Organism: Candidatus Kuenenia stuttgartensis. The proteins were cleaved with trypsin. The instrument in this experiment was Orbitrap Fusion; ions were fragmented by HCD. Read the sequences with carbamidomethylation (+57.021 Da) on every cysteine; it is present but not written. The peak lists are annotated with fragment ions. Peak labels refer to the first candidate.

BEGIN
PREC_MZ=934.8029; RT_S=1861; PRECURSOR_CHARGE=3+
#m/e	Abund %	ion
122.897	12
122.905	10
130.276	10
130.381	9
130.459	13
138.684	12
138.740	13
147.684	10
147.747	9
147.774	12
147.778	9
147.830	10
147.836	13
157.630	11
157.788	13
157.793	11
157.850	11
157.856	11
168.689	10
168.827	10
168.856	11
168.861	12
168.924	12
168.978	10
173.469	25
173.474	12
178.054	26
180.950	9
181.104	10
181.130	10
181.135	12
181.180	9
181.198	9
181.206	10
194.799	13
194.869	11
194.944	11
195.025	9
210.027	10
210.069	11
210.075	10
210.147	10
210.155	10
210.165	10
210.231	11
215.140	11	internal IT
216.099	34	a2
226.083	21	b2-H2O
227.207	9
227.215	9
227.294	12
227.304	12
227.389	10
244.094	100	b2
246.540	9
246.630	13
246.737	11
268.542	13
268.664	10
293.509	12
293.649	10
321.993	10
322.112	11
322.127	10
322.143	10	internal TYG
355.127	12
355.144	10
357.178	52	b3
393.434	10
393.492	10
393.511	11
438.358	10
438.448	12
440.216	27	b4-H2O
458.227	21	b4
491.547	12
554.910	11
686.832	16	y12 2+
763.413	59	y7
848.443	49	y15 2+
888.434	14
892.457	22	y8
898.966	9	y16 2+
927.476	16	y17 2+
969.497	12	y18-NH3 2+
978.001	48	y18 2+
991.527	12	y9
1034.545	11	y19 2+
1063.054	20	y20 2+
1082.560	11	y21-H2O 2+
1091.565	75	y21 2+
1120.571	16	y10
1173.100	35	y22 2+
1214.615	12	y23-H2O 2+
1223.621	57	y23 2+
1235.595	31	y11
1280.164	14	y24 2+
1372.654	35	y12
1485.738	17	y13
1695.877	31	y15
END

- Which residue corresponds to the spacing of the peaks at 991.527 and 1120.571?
  Between the peaks lies a gap of 129.044, matching glutamate (E), for which the residue mass is 129.043.

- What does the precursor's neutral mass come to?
  Taking the proton mass 1.00728 off the m/z and then multiplying by 3 gives 2801.387 Da.

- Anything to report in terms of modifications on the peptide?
  No modifications to list.

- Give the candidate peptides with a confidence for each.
  NEITYGGITGTPLLHDEVEPSSIFGR (confident)

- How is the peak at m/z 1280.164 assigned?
  m/z 1280.164 represents y24 2+, namely the last 24 residues (ITYGGITGTPLLHDEVEPSSIFGR), charge 2+.

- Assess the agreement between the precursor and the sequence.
  The expected m/z is 934.8030, making the error -0.1 ppm.